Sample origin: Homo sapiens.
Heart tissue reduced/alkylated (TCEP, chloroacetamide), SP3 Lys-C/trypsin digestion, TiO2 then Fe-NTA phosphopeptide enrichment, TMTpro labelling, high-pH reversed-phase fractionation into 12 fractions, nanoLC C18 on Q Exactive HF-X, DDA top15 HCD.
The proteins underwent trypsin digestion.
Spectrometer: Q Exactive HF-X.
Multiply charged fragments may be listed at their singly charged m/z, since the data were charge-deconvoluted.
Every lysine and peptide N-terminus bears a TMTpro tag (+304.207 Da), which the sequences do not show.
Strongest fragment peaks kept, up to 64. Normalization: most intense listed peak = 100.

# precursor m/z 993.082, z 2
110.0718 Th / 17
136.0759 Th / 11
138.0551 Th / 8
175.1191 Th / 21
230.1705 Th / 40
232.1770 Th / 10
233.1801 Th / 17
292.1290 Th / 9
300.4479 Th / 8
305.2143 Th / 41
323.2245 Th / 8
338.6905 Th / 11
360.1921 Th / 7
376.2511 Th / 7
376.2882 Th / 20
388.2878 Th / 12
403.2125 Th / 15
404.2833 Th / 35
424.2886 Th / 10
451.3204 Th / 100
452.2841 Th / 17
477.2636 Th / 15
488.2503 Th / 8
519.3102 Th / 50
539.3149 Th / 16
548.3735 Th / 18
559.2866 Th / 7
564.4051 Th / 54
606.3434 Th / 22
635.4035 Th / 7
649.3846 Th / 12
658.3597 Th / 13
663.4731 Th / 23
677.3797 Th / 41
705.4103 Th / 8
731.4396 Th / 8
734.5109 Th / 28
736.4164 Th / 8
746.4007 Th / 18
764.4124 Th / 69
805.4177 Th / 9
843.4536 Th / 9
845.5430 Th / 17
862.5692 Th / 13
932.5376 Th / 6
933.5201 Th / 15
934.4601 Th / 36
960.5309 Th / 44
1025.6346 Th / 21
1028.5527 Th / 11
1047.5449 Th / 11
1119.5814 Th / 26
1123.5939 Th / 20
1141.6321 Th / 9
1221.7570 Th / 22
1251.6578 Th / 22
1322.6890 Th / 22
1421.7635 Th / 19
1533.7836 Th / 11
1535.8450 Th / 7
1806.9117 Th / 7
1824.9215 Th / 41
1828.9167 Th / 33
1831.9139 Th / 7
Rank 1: VDSASPVYQAVIK [99%]
Modified residues: only the fixed ones
Calculated mass: 1984.1490 Da
Matched intensity: 61%
Bond coverage: 11 of 12
Protein's organism: Homo sapiens
Measured neutral mass: 1984.149 Da
Termini: one end was not made by the enzyme
Ions assigned:
451.3204  y(1)
764.4124  b(5)
564.4051  y(2)
519.3102  b(2)
960.5309  b(7)
305.2143  intact tag
677.3797  b(4)
404.2833  b(1)
734.5109  y(4)
663.4731  y(3)
606.3434  b(3)
1322.6890  b(10)
1251.6578  b(9)
1221.7570  y(8)
1025.6346  y(6)
1123.5939  b(8)
376.2882  a(1)
1421.7635  b(11)
746.4007  b(5)-18
845.5430  y(5)-17
862.5692  y(5)
658.3597  internal PVYQAV
649.3846  a(4)
136.0759  imm(Y)
292.1290  internal YQ
843.4536  b(6)-18
736.4164  a(5)
488.2503  internal PVYQ
559.2866  internal PVYQA
360.1921  internal PVY
932.5376  a(7)